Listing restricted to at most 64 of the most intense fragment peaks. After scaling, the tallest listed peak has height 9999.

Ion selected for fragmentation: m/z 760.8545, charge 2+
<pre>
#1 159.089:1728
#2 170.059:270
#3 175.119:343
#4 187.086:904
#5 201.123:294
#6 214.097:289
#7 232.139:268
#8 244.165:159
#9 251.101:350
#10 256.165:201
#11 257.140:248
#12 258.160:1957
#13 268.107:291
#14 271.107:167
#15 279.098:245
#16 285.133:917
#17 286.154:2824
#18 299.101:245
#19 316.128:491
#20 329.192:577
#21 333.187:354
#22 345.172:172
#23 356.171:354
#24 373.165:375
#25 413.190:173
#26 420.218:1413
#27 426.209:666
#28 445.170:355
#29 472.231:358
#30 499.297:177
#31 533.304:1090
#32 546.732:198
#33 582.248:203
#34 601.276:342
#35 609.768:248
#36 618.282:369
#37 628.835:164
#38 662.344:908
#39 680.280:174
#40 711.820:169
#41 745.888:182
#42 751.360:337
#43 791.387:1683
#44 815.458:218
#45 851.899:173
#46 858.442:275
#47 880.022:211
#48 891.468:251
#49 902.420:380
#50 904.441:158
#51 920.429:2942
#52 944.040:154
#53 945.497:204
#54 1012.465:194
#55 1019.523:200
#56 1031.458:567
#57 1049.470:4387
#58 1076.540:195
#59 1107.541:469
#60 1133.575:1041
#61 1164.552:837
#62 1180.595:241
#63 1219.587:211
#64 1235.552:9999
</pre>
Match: VWWEEEEISTGR (99%)
Monoisotopic mass: 1519.6943 Da; Precursor error: +0.1 ppm; Share of listed intensity explained: 69%; Order not fixed by the main ion series: V1-W2
Labelled peaks: 175.12: y1 | 201.12: int(IS) | 232.14: y2 | 258.16: a2 | 286.15: b2 | 316.13: int(WE) | 333.19: y3 | 345.17: int(WW-CO) | 373.17: int(WW) | 420.22: y4 | 445.17: int(WEE) | 472.23: b3 | 533.30: y5 | 601.28: b4 | 609.77: y10-NH3(2+) | 618.28: y10(2+) | 662.34: y6 | 791.39: y7 | 902.42: y8-H2O | 920.43: y8 | 1031.46: y9-H2O | 1049.47: y9 | 1235.55: y10

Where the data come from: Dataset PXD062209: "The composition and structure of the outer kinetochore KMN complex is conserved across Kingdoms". Organism(s): Arabidopsis thaliana. The sample: material: cell suspension culture; extract: GSrhino affinity purification, on-bead digest. Enzyme used for proteolysis: trypsin. Data were collected on Q Exactive.